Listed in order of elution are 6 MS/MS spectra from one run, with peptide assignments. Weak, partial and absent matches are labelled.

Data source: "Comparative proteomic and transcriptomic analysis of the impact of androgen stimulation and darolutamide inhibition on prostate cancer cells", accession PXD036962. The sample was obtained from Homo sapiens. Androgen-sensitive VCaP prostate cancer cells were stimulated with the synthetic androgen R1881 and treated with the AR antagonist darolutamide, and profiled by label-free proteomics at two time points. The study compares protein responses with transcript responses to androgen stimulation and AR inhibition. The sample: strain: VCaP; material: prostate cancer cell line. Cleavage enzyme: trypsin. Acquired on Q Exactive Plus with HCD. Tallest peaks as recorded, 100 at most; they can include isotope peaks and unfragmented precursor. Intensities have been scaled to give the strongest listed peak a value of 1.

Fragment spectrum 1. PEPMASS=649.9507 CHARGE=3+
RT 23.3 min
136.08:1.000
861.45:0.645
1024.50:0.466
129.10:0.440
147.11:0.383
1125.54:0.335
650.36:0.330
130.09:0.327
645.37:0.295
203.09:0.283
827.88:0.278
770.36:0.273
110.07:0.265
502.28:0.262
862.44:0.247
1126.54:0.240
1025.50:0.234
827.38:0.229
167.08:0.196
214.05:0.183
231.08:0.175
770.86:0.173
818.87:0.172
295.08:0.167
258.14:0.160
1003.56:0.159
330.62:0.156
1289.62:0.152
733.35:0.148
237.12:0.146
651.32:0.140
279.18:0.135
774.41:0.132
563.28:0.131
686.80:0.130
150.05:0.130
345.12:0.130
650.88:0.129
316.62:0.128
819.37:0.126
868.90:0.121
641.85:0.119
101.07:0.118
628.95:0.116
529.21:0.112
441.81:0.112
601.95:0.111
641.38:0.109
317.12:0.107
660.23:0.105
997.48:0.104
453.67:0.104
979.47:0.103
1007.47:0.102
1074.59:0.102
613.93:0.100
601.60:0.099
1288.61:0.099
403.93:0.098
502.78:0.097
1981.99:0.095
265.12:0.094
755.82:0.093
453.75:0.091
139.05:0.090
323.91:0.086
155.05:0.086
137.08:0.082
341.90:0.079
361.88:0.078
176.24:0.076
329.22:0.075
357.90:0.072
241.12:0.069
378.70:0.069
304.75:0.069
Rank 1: M(+15.99)M(+15.99)NGGHYTYSENRVEK (confidence 99%)
Calculated mass: 1946.8251 Da
Precursor error: +2.7 ppm
Explained intensity: 61%
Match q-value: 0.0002
Ion assignments:
110.07	Imm-H
129.10	y1-18
130.09	y1-17
136.08	Imm-Y
137.08	Imm-Y isotope
147.11	y1
231.08	b2-64
237.12	int YT-28
258.14	y2-18
265.12	int YT
295.08	b2
330.62	b6^2
345.12	b3-64
378.70	y6-18^2
453.67	b8-18^2
563.28	y9^2
645.37	y5
660.23	b6
733.35	y12-17^2
770.36	y13^2
770.86	y13^2 isotope
774.41	y6
818.87	y14-17^2
819.37	y14-17^2 isotope
827.38	y14^2
827.88	y14^2 isotope
861.45	y7
862.44	y7 isotope
1007.47	y8-17
1024.50	y8
1025.50	y8 isotope
1125.54	y9
1126.54	y9 isotope
1288.61	y10

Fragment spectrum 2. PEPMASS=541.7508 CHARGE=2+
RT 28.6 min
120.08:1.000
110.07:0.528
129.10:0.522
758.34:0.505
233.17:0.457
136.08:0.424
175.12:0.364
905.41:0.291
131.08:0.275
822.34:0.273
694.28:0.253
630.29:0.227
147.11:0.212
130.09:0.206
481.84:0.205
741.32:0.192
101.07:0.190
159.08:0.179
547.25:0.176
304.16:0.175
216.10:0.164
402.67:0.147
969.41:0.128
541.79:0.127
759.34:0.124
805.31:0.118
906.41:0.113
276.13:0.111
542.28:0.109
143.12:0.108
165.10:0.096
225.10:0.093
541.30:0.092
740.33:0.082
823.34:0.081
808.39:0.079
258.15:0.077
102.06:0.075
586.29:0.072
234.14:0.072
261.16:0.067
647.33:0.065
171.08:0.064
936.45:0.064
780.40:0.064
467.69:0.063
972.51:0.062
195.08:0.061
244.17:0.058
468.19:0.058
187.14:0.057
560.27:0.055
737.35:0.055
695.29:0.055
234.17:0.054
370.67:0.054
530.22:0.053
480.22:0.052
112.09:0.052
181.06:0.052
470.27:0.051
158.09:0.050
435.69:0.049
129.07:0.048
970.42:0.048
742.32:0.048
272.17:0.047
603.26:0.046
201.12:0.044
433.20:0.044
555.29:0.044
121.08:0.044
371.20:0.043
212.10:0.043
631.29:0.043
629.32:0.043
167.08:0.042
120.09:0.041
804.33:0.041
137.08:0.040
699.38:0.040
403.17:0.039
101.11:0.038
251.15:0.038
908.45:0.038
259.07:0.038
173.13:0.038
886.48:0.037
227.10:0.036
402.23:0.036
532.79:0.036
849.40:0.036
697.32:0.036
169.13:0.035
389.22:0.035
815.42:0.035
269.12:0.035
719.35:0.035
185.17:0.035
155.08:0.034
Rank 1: IFQM(+15.99)NEER (confidence 99%)
Calculated mass: 1081.4862 Da
Precursor error: +0.7 ppm
Explained intensity: 47%
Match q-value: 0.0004
Ion assignments:
101.07	Imm-Q
102.06	Imm-E
112.09	Imm-R-17
120.08	Imm-F
121.08	Imm-F isotope
158.09	y1-17
175.12	y1
233.17	a2
234.17	a2 isotope
261.16	b2
304.16	y2
371.20	b3-18
389.22	b3
402.67	y6-18^2
403.17	y6-17^2
433.20	y3
530.22	y4-17
547.25	y4
630.29	y5-64
631.29	y5-64 isotope
694.28	y5
695.29	y5 isotope
758.34	y6-64
759.34	y6-64 isotope
804.33	y6-18
805.31	y6-17
822.34	y6
823.34	y6 isotope
905.41	y7-64
906.41	y7-64 isotope
969.41	y7
970.42	y7 isotope
Probably co-isolated: SAGLPSHSSVISQHSK, 3+, precursor 541.28. Ions: y1 147.11, b2 159.08, b3 216.10, y2 234.14, y5 586.29, y6 699.38, y9 972.51

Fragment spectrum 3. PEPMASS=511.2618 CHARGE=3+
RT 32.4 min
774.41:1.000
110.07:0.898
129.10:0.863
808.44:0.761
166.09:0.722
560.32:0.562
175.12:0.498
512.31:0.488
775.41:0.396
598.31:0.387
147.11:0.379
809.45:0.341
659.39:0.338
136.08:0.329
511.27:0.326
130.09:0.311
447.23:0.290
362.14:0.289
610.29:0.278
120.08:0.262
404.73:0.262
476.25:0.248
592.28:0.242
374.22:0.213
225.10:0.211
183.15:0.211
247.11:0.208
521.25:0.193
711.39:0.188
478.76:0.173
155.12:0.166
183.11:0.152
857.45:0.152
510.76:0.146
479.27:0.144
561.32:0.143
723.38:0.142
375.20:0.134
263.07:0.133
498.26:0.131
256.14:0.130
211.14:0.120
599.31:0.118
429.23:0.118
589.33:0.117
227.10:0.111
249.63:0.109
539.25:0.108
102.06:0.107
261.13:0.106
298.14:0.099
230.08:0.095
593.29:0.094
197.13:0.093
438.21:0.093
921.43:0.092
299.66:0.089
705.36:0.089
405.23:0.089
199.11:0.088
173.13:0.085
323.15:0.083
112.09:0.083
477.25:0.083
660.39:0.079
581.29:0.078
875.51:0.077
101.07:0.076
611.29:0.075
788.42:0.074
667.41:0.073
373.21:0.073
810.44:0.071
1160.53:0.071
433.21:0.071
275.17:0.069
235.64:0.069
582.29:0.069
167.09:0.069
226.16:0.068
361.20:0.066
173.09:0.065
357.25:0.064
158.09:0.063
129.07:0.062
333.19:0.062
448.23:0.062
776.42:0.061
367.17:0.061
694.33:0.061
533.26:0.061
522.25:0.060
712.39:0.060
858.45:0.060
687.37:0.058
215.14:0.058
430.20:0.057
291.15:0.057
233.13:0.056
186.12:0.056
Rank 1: RGFHM(+15.99)VTNESPLK (confidence 99%)
Calculated mass: 1530.7613 Da
Precursor error: +1.5 ppm
Explained intensity: 19%
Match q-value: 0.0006
Ion assignments:
102.06	Imm-E
110.07	Imm-H
112.09	Imm-R-17
120.08	Imm-F
129.10	y1-18
130.09	y1-17
147.11	y1
249.63	b4^2
323.15	b5^2
357.25	y3
361.20	b3
498.26	b4
687.37	y6
788.42	y7
Probably co-isolated: HSAAATALPLSHGAAR, 3+, precursor 510.94. Ions: y1 175.12, b2 225.10, b4 367.17, y4 374.22, b5 438.21, b6 539.25, y6 598.31, b7 610.29, y7 711.39, b8 723.38, y8 808.44

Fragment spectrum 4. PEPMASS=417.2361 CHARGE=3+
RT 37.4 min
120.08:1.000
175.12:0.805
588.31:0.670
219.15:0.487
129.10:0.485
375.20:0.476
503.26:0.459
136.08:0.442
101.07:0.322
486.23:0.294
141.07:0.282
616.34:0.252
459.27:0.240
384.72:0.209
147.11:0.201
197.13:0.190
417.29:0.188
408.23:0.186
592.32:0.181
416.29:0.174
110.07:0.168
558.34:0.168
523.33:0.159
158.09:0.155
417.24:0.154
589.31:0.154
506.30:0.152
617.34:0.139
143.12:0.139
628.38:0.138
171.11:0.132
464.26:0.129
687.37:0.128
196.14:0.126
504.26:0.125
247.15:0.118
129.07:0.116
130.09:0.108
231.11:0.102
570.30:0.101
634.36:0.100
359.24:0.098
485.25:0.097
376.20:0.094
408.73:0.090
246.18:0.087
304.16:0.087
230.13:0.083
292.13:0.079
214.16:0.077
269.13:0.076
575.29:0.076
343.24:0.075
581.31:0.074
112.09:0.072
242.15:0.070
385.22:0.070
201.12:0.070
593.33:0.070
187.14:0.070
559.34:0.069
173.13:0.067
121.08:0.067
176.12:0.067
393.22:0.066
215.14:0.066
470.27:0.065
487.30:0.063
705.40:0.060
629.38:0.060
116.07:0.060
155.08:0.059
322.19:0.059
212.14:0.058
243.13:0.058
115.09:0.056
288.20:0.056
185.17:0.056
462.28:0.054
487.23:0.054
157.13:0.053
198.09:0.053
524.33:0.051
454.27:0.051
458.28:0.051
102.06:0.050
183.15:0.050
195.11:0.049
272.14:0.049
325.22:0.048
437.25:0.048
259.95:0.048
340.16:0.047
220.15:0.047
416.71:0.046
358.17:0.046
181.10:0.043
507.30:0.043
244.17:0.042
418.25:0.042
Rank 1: KTLYQLQAER (confidence 99%)
Calculated mass: 1248.6826 Da
Precursor error: +3.1 ppm
Explained intensity: 32%
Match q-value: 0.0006
Ion assignments:
101.07	Imm-Q
102.06	Imm-E
112.09	Imm-R-17
136.08	Imm-Y
158.09	y1-17
175.12	y1
176.12	y1 isotope
212.14	b2-18
243.13	y4-18^2
304.16	y2
325.22	b3-18
343.24	b3
358.17	y3-17
375.20	y3
376.20	y3 isotope
485.25	y4-18
486.23	y4-17
487.23	y4-17 isotope
503.26	y4
504.26	y4 isotope
506.30	b4
616.34	y5
617.34	y5 isotope
634.36	b5

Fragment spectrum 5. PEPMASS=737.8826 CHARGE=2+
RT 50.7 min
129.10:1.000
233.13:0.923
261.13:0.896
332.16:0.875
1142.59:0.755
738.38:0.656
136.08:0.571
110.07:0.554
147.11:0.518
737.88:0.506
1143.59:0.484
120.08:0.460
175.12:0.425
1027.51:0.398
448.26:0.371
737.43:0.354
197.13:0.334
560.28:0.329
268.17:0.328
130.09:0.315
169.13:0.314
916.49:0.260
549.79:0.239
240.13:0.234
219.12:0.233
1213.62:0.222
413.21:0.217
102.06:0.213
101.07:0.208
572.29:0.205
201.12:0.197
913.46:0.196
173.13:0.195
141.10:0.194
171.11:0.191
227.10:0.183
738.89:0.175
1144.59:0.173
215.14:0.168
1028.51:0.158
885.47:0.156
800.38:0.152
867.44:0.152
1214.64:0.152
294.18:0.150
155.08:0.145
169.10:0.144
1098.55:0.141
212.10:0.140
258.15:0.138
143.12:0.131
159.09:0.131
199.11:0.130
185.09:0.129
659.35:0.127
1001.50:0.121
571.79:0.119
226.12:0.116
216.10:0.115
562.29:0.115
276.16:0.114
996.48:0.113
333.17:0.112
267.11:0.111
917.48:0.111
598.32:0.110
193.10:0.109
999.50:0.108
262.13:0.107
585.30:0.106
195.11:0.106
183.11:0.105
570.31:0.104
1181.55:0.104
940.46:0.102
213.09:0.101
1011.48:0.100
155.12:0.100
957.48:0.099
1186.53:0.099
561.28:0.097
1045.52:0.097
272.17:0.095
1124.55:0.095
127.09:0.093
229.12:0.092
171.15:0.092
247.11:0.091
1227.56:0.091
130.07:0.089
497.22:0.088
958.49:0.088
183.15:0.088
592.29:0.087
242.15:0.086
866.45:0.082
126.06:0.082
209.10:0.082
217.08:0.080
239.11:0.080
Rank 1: M(+15.99)IAPEGSLVFHEK at M+1 (confidence 80%); or another sequence or form (confidence 20%)
Ion assignments:
102.06	Imm-E
110.07	Imm-H
120.08	Imm-F
129.10	y1-18
130.09	y1-17
147.11	y1
197.13	b2-64
233.13	a2
258.15	y2-18
261.13	b2
262.13	b2 isotope
268.17	b3-64
332.16	b3
333.17	b3 isotope
413.21	y3
560.28	y4
561.28	y4 isotope
571.79	y10^2
572.29	y10^2 isotope
598.32	y11-18^2
659.35	y5
916.49	y8
1045.52	y9
1142.59	y10
1143.59	y10 isotope
1144.59	y10 2nd isotope
1213.62	y11

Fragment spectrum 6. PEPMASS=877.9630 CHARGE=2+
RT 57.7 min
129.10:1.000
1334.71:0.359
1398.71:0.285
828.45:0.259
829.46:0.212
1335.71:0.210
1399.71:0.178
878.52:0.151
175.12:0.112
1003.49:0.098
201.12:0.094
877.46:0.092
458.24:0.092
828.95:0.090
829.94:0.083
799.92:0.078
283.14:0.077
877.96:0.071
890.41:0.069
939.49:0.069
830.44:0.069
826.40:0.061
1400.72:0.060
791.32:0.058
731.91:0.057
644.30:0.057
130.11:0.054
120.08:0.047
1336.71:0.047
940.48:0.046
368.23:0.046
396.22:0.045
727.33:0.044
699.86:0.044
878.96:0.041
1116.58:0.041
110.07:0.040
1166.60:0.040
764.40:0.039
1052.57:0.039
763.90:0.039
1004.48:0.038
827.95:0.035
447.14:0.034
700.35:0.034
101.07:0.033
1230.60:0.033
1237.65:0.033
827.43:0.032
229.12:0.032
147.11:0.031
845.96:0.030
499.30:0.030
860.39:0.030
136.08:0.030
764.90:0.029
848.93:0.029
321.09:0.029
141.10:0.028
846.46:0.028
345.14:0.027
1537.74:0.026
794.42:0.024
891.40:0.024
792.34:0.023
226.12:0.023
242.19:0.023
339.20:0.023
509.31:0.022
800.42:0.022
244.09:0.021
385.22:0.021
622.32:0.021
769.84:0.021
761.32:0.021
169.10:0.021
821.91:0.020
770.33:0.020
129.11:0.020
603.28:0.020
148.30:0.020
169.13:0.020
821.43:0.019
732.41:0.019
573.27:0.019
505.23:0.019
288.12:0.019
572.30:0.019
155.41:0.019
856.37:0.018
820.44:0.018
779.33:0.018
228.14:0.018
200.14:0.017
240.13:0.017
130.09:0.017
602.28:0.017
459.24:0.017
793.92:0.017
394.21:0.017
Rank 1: DLKPANILVM(+15.99)GEGPER (confidence 99%)
Calculated mass: 1753.9033 Da
Precursor error: +4.7 ppm
Explained intensity: 42%
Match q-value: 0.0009
Ion assignments:
175.12	y1
201.12	a2
229.12	b2
244.09	int GEG
283.14	int PAN
339.20	b3-18
396.22	int PANI
458.24	y4
459.24	y4 isotope
509.31	int PANIL
622.32	b6-17
644.30	y6
699.86	y13^2
700.35	y13^2 isotope
727.33	y7-64
763.90	y14^2
764.40	y14^2 isotope
764.90	y14^2 2nd isotope
820.44	y15^2
826.40	y8-64
845.96	prec-64^2
846.46	prec-64^2 isotope
877.96	prec^2
890.41	y8
939.49	y9-64
1003.49	y9
1052.57	y10-64
1116.58	y10
1230.60	y11
1334.71	y13-64
1335.71	y13-64 isotope
1336.71	y13-64 2nd isotope
1398.71	y13
1399.71	y13 isotope
1400.72	y13 2nd isotope